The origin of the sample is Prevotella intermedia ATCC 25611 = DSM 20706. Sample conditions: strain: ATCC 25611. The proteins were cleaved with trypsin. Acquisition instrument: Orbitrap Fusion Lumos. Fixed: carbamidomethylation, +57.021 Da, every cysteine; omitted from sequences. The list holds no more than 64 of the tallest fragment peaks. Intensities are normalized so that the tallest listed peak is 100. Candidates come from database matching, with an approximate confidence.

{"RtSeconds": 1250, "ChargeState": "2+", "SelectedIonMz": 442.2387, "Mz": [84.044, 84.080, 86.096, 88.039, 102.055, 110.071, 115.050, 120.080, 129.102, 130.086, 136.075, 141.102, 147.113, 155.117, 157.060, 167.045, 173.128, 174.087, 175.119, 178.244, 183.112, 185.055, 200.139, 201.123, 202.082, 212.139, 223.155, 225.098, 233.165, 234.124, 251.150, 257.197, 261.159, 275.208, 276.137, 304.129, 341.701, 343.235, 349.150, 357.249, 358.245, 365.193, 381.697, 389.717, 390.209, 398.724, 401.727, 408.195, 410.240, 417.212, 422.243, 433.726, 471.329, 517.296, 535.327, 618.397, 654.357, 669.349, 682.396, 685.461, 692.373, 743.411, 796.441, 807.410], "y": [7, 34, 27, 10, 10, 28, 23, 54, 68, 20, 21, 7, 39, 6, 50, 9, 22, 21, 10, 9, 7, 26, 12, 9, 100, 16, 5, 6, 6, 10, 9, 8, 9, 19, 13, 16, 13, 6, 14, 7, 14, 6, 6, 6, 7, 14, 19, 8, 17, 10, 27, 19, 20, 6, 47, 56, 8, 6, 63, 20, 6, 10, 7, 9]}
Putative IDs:
1. SNFLM[Oxidation]KK	0.99
PTMs: oxidation on M5 | Monoisotopic mass: 882.4633 Da | Explained intensity: 64% | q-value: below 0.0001 | Residues whose order the peaks leave open: none
Fragment ions: 147.113 = y(1), 275.208 = y(2), 422.243 = y(3), 535.327 = y(4), 682.396 = y(5), 341.701 = y(5)²⁺, 796.441 = y(6), 398.724 = y(6)²⁺, 202.082 = b(2), 349.150 = b(3), 129.102 = y(1)-H2O, 130.086 = y(1)-NH3, 257.197 = y(2)-H2O, 358.245 = y(3)-CH4SO, 471.329 = y(4)-CH4SO, 618.397 = y(5)-CH4SO, 390.209 = y(6)-NH3²⁺, 185.055 = b(2)-NH3, 174.087 = a(2), 410.240 = parent-CH4SO²⁺, 433.726 = parent-NH3²⁺, 233.165 = internal FL-CO, 261.159 = internal FL, 276.137 = internal M[Oxidation]K, 408.195 = internal FLM[Oxidation], 84.080 = imm. K-NH3, 86.096 = imm. L/I, 120.080 = imm. F